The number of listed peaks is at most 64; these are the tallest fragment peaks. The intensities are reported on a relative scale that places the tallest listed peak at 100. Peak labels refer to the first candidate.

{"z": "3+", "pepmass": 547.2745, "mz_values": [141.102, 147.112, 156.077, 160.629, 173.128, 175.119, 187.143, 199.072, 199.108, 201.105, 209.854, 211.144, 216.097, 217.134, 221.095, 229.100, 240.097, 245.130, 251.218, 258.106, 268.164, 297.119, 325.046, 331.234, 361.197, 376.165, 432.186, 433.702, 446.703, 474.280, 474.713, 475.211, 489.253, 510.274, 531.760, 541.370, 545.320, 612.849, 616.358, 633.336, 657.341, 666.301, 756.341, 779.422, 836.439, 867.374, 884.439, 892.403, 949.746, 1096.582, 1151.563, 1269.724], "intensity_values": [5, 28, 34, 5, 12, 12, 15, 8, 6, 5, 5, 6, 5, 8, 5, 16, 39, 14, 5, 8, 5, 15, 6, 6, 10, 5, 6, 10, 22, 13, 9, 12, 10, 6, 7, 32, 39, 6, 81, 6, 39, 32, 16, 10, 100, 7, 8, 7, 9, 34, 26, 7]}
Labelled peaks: {"y(1)": 147.112, "y(7)": 756.341, "y(11)": 1151.563, "b(2)": 245.130, "b(3)": 376.165, "b(4)": 489.253, "b(6)": 657.341, "y(8)-NH3": 867.374, "y(8)-H2O 2+": 433.702, "a(2)": 217.134}
Match: FPMLPAVQC[+57.0215]GTGPHK
ID confidence: 0.90
Other candidates: n/a
Mods: carbamidomethylation on C9 | Monoisotopic mass: 1638.8011 Da | Precursor mass error: +0.4 ppm | Share of listed intensity explained: 19% | Cleavages seen: 6 of 14 | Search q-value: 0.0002 | Species: Caenorhabditis elegans | Observed mass: 1638.802 Da

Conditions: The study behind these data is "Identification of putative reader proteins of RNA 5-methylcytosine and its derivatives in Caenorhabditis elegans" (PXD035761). The sample was taken from Caenorhabditis elegans. RNA pulldown study to find proteins that read 5-methylcytosine (m5C) and its oxidised derivatives (hm5C, hm5Cm, f5C) in C. elegans. Biotinylated RNA baits carrying modified cytosines in single-strand, double-strand and loop contexts were incubated with whole-worm lysates from gravid adults, with beads-only and unmodified-C baits as controls, in biological triplicate. Conditions of this sample: material: whole worm lysate, RNA bait pulldown; time: gravid adult; medium: NGM plates with E. coli HB101. Digest: trypsin. Mass spectrometer: Q Exactive. Note that fragments of known charge are reported as if singly charged.